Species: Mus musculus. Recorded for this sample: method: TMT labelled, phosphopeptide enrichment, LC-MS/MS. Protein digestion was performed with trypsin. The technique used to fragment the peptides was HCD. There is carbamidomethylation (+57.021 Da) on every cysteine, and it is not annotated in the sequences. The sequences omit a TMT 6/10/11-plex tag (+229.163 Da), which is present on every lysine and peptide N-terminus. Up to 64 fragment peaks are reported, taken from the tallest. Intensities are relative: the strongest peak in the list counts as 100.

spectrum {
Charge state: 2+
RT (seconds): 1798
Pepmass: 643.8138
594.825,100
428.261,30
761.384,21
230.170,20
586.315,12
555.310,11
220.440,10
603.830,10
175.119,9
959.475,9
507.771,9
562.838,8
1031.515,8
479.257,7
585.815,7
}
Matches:
  GPNGHS[Phospho]PGVR 90%
Modifications: phosphorylation on S6 | Mass error: -0.1 ppm | Backbone bonds with an ion: 3 of 9 | Observed mass: 1285.613 Da
Peak labels: 175.119 (y1), 230.170 (tag ion), 428.261 (y4), 507.771 (b9-H3PO4(2+)), 555.310 (b4), 594.825 (parent-H3PO4(2+)), 761.384 (b6-H3PO4)